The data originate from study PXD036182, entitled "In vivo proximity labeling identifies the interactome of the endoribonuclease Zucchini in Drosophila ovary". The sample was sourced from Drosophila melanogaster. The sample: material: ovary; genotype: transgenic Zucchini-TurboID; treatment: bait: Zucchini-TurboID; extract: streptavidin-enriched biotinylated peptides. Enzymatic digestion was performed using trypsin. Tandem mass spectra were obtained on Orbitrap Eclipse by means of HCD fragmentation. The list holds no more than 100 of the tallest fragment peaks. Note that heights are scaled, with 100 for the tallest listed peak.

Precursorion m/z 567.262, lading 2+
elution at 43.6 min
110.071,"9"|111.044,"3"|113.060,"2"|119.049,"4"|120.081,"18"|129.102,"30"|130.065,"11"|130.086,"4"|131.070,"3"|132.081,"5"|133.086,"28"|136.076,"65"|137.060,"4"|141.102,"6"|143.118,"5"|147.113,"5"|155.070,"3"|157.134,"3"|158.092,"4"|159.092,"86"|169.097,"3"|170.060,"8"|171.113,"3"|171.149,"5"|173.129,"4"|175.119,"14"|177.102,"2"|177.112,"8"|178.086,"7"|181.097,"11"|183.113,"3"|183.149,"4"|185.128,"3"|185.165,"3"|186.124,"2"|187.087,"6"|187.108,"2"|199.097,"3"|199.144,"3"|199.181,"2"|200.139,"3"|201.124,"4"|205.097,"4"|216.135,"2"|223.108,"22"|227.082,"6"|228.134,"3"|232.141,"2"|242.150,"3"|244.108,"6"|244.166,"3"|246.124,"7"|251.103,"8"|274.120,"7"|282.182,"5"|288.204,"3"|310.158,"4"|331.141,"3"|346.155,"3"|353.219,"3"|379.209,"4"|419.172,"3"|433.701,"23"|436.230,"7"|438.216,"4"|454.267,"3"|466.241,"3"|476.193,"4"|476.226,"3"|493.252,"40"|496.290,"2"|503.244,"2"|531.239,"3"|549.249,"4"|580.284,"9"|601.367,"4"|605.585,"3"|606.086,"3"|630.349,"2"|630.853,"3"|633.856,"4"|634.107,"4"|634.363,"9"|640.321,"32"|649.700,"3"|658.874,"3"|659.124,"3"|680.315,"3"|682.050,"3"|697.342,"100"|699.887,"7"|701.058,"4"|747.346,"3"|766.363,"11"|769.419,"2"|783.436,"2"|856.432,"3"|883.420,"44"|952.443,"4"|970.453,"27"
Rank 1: YSWGFGGFGR
Chance of being right: 0.99
Formula: C55H68N14O13; Monoisotopic mass: 1132.5090 Da; Matched intensity: 61%; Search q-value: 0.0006; Peptide ends: one end was not made by the enzyme; Order taken from the database: none
Labelled peaks: 120.081 Imm-F, 136.076 Imm-Y, 158.092 y_1-NH3, 159.092 Imm-W, 175.119 y_1, 177.102 int. GF-CO, 205.097 int. GF, 223.108 a_2, 232.141 y_2, 244.108 int. WG, 246.124 int. SW-CO, 251.103 b_2, 274.120 int. SW, 331.141 int. SWG, 379.209 y_3, 419.172 b_3-H2O, 433.701 y_8-NH3++, 436.230 y_4, 476.193 b_4-H2O, 476.226 y_5-NH3, 493.252 y_5, 640.321 y_6, 680.315 y_7-NH3, 697.342 y_7, 883.420 y_8, 952.443 y_9-H2O, 970.453 y_9